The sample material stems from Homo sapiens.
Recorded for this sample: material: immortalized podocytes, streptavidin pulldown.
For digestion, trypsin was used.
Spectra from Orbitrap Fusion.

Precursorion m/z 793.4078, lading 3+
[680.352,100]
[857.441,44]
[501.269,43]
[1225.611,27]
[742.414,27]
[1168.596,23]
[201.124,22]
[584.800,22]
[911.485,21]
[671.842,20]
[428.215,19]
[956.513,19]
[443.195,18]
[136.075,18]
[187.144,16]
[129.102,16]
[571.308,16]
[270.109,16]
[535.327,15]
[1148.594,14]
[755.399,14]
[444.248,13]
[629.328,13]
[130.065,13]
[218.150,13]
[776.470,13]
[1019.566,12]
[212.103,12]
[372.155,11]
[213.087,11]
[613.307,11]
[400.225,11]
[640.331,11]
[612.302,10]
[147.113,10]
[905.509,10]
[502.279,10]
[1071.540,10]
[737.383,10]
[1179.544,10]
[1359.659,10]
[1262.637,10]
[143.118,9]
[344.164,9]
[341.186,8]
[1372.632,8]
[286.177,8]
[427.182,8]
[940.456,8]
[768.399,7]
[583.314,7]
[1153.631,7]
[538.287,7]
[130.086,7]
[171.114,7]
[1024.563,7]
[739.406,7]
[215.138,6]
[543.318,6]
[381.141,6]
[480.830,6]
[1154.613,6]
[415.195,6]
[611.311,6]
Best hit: IK[+58.0055]GDVPSVGLEGPDVDLQGPEAK, probability 70%
Observed mass: 2377.202 Da
Interpreted peaks:
[680.352,100] (?)
[857.441,44] (y8)
[501.269,43] (y5)
[1225.611,27] (y12)
[742.414,27] (y7)
[1168.596,23] (y11)
[201.124,22] (y2-NH3)
[584.800,22] (y11++)
[911.485,21] (b9)
[671.842,20] (?)
[428.215,19] (?)
[956.513,19] (y9)
[443.195,18] (?)
[136.075,18] (?)
[187.144,16] (?)
[129.102,16] (y1-H2O)
[571.308,16] (b5)
[270.109,16] (int GPD)
[535.327,15] (?)
[1148.594,14] (?)
[755.399,14] (b7)
[444.248,13] (y4)
[629.328,13] (y6)
[130.065,13] (?)
[218.150,13] (y2)
[776.470,13] (?)
[1019.566,12] (?)
[212.103,12] (?)
[372.155,11] (?)
[213.087,11] (int PD)
[613.307,11] (y12++)
[400.225,11] (?)
[640.331,11] (?)
[612.302,10] (y6-NH3)
[147.113,10] (y1)
[905.509,10] (?)
[502.279,10] (?)
[1071.540,10] (y10)
[737.383,10] (b7-H2O)
[1179.544,10] (?)
[1359.659,10] (?)
[1262.637,10] (?)
[143.118,9] (int GL-CO)
[344.164,9] (?)
[341.186,8] (int PSVG)
[1372.632,8] (?)
[286.177,8] (?)
[427.182,8] (int PDVD)
[940.456,8] (?)
[768.399,7] (?)
[583.314,7] (int PSVGLE)
[1153.631,7] (b11)
[538.287,7] (?)
[130.086,7] (y1-NH3)
[171.114,7] (int GL)
[1024.563,7] (b10)
[739.406,7] (?)
[215.138,6] (?)
[543.318,6] (a5)
[381.141,6] (?)
[480.830,6] (?)
[1154.613,6] (?)
[415.195,6] (?)
[611.311,6] (y6-H2O)